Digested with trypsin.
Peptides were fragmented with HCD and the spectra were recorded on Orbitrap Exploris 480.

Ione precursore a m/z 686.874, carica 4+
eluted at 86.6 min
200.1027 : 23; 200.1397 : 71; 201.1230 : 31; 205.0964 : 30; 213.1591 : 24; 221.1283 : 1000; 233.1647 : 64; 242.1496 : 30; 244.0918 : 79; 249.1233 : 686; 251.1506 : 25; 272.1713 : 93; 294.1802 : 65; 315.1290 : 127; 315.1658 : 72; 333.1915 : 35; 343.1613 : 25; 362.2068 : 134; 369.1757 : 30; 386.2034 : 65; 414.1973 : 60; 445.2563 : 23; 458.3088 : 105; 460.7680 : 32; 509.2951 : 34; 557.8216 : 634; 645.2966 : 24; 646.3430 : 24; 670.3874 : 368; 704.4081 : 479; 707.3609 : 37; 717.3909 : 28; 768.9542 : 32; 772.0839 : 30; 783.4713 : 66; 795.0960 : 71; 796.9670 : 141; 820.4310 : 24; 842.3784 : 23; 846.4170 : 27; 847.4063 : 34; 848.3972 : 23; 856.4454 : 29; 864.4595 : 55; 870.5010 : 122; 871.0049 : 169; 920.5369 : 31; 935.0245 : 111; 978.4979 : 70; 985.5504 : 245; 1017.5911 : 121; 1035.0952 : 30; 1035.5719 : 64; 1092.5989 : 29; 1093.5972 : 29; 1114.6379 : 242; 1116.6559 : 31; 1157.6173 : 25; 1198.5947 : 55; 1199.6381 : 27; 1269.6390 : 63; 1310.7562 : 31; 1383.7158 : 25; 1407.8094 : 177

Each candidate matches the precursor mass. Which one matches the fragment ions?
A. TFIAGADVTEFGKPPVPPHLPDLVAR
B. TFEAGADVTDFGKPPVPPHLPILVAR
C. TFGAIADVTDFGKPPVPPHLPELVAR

Best fit: A
Ion types: b and y; matched: 21 for A, 2 for B and 7 for C.

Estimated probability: 99%
Fragment annotation: 200.1027 is int(AGA) | 201.1230 is int(VT) | 205.0964 is int(FG) | 213.1591 is int(LV) | 221.1283 is a2 | 242.1496 is int(IAG) | 244.0918 is int(GAD) | 249.1233 is b2 | 251.1506 is int(HL) | 294.1802 is int(PPV) | 315.1290 is int(AGAD) | 333.1915 is int(FGK) | 343.1613 is int(GADV) | 362.2068 is b3 | 445.2563 is int(PPHL) | 458.3088 is y4 | 460.7680 is y8 2+ | 509.2951 is y9 2+ | 557.8216 is y10 2+ | 670.3874 is y6 | 704.4081 is y13 2+ | 783.4713 is y7 | 795.0960 is y23 3+ | 796.9670 is y15 2+ | 864.4595 is b17 2+ | 870.5010 is y16 2+ | 871.0049 is y16 2+ iso1 | 920.5369 is y8 | 935.0245 is y17 2+ | 985.5504 is y18 2+ | 1017.5911 is y9 | 1092.5989 is y20 2+ | 1114.6379 is y10 | 1310.7562 is y12 | 1407.8094 is y13